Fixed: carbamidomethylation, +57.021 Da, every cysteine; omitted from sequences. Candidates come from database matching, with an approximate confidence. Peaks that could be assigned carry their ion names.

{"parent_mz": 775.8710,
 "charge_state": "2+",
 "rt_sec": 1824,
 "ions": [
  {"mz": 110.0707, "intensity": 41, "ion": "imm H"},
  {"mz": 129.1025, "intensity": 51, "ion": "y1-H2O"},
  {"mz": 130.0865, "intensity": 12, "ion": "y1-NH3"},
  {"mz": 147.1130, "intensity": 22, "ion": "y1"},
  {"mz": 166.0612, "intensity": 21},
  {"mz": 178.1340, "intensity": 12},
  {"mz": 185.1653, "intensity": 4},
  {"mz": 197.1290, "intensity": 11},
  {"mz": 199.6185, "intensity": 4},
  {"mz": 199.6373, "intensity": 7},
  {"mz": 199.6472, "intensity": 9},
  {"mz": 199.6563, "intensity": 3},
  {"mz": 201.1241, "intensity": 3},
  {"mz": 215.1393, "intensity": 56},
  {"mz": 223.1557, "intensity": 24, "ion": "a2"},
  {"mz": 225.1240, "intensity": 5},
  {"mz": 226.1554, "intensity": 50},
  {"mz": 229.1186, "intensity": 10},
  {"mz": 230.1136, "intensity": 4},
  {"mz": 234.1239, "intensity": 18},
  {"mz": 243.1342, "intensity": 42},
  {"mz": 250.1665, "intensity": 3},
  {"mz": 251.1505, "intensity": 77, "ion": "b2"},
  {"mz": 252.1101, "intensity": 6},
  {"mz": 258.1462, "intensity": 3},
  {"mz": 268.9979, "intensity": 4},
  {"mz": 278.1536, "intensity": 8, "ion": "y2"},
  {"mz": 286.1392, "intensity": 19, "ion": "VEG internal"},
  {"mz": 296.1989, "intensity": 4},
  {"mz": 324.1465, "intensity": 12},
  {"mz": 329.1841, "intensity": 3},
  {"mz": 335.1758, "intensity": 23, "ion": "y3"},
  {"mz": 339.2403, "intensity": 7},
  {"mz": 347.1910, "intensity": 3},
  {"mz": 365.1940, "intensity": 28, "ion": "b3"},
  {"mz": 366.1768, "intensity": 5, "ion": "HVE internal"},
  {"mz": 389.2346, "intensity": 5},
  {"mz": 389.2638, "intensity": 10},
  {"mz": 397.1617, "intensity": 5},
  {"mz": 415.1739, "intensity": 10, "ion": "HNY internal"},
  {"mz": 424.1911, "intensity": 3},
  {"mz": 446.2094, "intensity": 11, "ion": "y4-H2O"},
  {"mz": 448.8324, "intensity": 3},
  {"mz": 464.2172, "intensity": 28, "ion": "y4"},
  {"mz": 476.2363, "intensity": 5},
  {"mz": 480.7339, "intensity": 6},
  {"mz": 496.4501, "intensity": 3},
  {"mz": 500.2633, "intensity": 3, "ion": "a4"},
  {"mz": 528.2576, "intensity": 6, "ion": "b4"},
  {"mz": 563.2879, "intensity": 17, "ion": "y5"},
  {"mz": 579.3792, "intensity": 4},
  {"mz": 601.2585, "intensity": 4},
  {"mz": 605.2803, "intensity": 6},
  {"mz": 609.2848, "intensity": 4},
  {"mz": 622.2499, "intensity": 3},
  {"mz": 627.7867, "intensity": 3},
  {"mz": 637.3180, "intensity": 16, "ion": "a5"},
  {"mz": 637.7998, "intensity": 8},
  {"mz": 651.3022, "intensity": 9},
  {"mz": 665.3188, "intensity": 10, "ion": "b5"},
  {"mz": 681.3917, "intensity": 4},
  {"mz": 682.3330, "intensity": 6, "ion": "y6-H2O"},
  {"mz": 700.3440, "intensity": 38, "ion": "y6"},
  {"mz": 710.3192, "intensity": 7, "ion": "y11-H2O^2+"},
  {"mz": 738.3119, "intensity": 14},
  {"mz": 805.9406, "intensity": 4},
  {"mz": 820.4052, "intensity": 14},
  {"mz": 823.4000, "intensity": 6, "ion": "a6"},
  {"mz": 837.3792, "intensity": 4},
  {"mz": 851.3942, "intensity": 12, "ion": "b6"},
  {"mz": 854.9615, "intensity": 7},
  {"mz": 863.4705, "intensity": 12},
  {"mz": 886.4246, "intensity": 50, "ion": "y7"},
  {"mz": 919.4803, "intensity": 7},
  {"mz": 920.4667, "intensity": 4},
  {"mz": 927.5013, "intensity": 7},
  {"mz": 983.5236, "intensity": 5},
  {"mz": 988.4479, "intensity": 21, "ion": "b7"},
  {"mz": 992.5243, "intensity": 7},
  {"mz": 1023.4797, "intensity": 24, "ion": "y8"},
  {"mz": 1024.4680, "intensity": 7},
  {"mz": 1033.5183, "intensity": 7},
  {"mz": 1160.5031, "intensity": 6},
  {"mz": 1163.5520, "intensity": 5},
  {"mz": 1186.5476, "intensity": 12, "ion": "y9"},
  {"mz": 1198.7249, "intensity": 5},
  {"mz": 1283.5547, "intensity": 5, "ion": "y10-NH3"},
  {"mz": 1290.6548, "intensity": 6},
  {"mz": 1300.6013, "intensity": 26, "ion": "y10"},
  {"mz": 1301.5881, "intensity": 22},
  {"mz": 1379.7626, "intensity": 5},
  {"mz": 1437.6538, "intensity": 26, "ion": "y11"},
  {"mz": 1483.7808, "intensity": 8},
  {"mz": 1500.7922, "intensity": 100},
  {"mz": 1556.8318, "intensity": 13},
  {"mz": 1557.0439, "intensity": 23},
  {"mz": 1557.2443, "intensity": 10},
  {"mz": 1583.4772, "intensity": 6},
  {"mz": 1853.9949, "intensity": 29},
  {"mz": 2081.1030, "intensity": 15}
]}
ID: LHNYHWHVEGMK
How sure: 99%
Elemental formula: C71H99N21O17S
Calculated monoisotopic mass: 1549.7249 Da
Mass error: +1.7 ppm
Share of listed intensity explained: 46%
Bond coverage: 11 of 11
Neutral mass: 1549.727 Da
Order taken from the database: none

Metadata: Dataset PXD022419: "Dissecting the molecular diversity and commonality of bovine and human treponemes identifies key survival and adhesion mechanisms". The sample: organism: Treponema phagedenis; material: cell pellet. Proteins were subjected to digestion with trypsin. For these measurements the instrument was Q Exactive.